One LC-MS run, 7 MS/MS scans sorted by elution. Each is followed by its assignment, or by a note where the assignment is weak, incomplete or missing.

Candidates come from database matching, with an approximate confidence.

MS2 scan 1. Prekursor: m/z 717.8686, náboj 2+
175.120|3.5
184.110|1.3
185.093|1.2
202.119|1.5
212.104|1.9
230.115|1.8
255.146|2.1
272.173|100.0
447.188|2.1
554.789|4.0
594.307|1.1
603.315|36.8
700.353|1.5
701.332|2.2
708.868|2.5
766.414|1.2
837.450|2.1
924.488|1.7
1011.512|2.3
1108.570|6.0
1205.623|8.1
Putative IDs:
  QTPPSSAEYTVVR | 99%
Monoisotopic mass: 1433.7151 Da; Stretches of unproven order: Q1-T2, E8-V12
Ions assigned:
mz,ion
603.315,y11 2+
1205.623,y11
1108.570,y10
554.789,y10 2+
175.120,y1
708.868,precursor-H2O 2+
1011.512,y9
837.450,y7
212.104,b2-H2O
230.115,b2
924.488,y8
202.119,a2
185.093,int(PS)
766.414,y6
594.307,y11-H2O 2+

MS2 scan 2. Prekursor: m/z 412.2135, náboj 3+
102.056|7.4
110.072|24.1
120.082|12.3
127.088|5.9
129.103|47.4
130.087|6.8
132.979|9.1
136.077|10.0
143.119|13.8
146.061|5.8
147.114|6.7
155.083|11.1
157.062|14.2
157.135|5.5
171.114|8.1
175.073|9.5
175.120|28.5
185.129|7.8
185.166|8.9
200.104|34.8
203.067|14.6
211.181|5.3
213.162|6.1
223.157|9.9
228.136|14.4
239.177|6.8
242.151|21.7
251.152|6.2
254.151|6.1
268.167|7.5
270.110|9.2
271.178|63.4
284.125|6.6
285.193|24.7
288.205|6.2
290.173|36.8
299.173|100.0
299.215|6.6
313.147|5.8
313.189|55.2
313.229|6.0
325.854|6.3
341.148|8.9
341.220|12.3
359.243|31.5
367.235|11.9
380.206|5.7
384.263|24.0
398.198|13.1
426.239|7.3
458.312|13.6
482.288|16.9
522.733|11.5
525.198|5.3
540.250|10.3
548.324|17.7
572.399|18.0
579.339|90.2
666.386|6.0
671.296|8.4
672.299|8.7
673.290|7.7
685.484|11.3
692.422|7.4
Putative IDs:
  SDGPDALPGLHR | 90%
Monoisotopic mass: 1233.6102 Da; Stretches of unproven order: S1-D2, P4-A6, G9-H11
Ions assigned:
mz,ion
579.339,y5
290.173,y5 2+
175.120,y1
110.072,imm(H)
482.288,y4
203.067,b2
175.073,a2
270.110,int(DGP)
341.148,int(GPDA)
268.167,int(LPG)
692.422,y6
284.125,int(PDA)
325.854,y9 3+
525.198,b6-H2O

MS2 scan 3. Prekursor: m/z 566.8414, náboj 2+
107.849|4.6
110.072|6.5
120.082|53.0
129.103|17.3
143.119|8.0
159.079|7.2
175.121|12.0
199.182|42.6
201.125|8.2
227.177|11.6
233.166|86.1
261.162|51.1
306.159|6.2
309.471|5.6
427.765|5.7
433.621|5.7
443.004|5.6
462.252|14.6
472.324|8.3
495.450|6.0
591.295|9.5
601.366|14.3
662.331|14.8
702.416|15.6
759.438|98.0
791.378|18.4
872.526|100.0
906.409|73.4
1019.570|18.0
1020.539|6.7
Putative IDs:
  LFLGTEALIR | 99%
Monoisotopic mass: 1131.6652 Da; Stretches of unproven order: A7-I9
Ions assigned:
mz,ion
872.526,y8
759.438,y7
233.166,a2
120.082,imm(F)
261.162,b2
199.182,int(LI-CO)
1019.570,y9
702.416,y6
601.366,y5
175.121,y1
227.177,int(LI)
472.324,y4
427.765,y8-H2O 2+

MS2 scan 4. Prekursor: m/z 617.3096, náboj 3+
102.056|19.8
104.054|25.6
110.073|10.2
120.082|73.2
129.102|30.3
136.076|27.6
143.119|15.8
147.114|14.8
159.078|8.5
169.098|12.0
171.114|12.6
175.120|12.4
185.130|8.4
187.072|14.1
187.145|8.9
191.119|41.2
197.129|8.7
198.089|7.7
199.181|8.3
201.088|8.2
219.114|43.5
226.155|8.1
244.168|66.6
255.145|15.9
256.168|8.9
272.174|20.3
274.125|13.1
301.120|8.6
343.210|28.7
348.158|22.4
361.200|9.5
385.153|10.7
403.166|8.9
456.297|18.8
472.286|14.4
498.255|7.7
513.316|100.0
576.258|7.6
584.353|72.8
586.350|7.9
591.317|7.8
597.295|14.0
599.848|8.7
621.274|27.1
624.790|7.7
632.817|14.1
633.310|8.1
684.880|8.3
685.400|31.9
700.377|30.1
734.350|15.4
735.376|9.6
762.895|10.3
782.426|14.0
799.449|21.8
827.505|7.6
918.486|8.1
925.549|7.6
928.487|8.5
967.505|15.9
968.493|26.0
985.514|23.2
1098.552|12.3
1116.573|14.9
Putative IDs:
  FAEMAAIMGENTAGLAPR | 99%
Monoisotopic mass: 1848.8862 Da; Stretches of unproven order: F1-A2, M4-A6
Ions assigned:
mz,ion
513.316,y5
120.082,imm(F)
584.353,y6
219.114,b2
191.119,a2
685.400,y7
343.210,y3
621.274,b6
968.493,y10-NH3
104.054,imm(M)
985.514,y10
348.158,b3
799.449,y8
272.174,y2
102.056,imm(E)
456.297,y4
255.145,y2-NH3
967.505,y10-H2O
143.119,int(GL-CO)
734.350,b7
187.072,int(GE)
782.426,y8-NH3
274.125,int(MAA)
171.114,int(GL)
175.120,y1
1098.552,y11-H2O
169.098,int(AP)
256.168,int(AAI)
403.166,int(AEMA)
928.487,y9
159.078,int(GE-CO)
185.130,int(AI)
201.088,int(AE)

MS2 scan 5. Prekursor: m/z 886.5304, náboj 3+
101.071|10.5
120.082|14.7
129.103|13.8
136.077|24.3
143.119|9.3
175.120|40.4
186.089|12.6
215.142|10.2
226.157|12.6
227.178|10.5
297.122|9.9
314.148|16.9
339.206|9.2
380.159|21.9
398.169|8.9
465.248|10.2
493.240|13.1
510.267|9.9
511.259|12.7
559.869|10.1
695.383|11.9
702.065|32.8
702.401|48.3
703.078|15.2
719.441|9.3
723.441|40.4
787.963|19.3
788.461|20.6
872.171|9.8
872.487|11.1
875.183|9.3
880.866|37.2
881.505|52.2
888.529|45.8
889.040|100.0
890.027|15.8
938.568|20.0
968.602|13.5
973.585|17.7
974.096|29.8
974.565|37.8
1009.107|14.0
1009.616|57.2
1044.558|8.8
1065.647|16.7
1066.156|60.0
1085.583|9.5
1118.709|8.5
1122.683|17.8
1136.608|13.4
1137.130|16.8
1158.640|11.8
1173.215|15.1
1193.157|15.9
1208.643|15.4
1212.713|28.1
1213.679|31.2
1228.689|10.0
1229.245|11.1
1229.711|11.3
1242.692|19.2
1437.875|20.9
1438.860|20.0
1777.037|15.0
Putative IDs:
  QGQTILAAVPGLAPKPFPVTVAAVVGR | 90%
Monoisotopic mass: 2656.5428 Da; Stretches of unproven order: Q1-G2, T4-I5, A8-V9, P10-A13, P14-K15, P16-F17, P18-G26
Ions assigned:
mz,ion
888.529,y18 2+
175.120,y1
723.441,b15 2+
880.866,precursor-NH3 3+
1212.713,y12
1437.875,y14
973.585,y20 2+
314.148,b3
1065.647,y22 2+
120.082,imm(F)
1009.107,y21 2+
968.602,y10
511.259,b5-NH3
186.089,b2
695.383,b7-NH3
101.071,a1
510.267,b5-H2O
297.122,b3-NH3
719.441,y14 2+
339.206,int(AAVP)
398.169,b4-NH3

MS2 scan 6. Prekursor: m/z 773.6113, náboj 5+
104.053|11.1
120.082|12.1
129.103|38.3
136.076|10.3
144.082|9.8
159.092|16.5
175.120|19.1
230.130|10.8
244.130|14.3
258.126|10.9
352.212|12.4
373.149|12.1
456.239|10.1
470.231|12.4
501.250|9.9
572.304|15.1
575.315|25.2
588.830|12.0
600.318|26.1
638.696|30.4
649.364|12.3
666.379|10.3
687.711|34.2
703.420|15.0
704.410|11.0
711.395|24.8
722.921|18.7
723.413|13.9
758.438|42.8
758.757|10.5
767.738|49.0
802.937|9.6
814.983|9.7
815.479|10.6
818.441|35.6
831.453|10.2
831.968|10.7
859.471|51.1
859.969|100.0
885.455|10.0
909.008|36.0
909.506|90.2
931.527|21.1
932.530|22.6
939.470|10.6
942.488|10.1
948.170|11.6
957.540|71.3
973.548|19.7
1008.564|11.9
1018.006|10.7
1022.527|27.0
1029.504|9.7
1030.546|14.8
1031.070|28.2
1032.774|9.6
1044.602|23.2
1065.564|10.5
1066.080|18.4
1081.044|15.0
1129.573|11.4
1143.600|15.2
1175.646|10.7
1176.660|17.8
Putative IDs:
  LLDHLMNGQPASSVDGVDTPGMIALFDEIRPLSAKR | 90%
Monoisotopic mass: 3862.9710 Da; Stretches of unproven order: L1-Q9, P10-T19, G21-M22, F26-K35
Ions assigned:
mz,ion
957.540,y17 2+
758.438,y13 2+
909.008,y16 2+
638.696,y17 3+
175.120,y1
722.921,y12 2+
120.082,imm(F)
948.170,y27 3+
104.053,imm(M)
815.479,y14 2+ 13C
666.379,y11 2+
814.983,y14 2+
Looks chimeric with: WADKVGGDISIMLLDKASLER (3+), giving b2 258.126, b4 501.250, y5 575.315, b5 600.318, y7 818.441, y8 931.527, b10 1029.504, y10 1175.646

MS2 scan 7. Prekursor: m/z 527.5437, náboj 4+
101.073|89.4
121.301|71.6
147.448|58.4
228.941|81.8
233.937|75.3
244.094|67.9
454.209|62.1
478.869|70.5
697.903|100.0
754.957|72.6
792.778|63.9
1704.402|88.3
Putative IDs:
  GADLNELAELVEKVTALGHK | 60%
Ions assigned:
mz,ion
697.903,y13 2+
101.073,a2
244.094,b3

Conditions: Label-free proteomics of sulfate-reducing bacteria grown on different alcohols as electron donors, with lactate as a non-alcohol control, to identify the alcohol dehydrogenases and aldehyde oxidoreductases used. Desulfofundulus kuznetsovii TPOSR was grown on methanol, ethanol, propanediols, butanol, pentanol and heptanol, with and without cobalt and vitamin B12. Desulfofundulus australicum and Solidesulfovibrio carbinolicus were grown on methanol, ethanol and lactate, in biological triplicates. Sample conditions: material: cells; genotype: wild type; treatment: electron donor: methanol; dose: 20 mM; medium: sulfate basal medium with cobalt and vitamin B12; time: mid-exponential phase. Protease: trypsin. Precursors were fragmented using HCD; instrument: Orbitrap Exploris 480.